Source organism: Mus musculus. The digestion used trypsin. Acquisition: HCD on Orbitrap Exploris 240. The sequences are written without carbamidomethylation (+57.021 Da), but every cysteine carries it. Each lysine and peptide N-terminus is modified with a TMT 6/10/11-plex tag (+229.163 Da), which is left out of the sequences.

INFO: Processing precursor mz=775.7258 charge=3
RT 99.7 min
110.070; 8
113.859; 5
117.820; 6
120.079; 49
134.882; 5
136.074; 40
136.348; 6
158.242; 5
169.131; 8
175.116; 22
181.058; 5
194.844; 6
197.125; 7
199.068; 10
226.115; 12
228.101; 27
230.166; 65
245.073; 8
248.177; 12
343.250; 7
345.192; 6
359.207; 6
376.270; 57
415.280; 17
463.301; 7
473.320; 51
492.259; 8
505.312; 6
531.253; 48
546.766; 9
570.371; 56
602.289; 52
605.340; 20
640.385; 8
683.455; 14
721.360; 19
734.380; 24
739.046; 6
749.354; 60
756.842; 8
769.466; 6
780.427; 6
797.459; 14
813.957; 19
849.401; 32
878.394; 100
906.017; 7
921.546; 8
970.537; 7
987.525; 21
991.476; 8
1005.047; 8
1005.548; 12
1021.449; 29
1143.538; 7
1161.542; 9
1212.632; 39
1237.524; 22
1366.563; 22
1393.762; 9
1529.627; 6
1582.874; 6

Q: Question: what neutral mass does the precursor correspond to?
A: Using (m/z − 1.00728) × 3, the mass is 2324.156 Da.

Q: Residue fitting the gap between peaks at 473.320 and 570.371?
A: The difference is 97.051, which corresponds to proline (P), residue mass 97.053.

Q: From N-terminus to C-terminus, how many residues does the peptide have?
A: A total of 16 residues.

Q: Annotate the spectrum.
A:
mz,ion
376.270,y1
473.320,y2
570.371,y3
683.455,y4
345.192,b1
492.259,b2
605.340,b3
734.380,b4
849.401,b5
1021.449,b7
1237.524,b9
1366.563,b10
1529.627,b11
120.079,imm. F
136.074,imm. Y
230.166,whole tag

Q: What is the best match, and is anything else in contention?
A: DFLEDGDTDEYLLPPK (very strong)

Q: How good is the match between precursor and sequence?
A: By calculation the m/z is 775.7349, which means an error of -11.8 ppm.

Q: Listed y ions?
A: y1, y2, y3 and y4.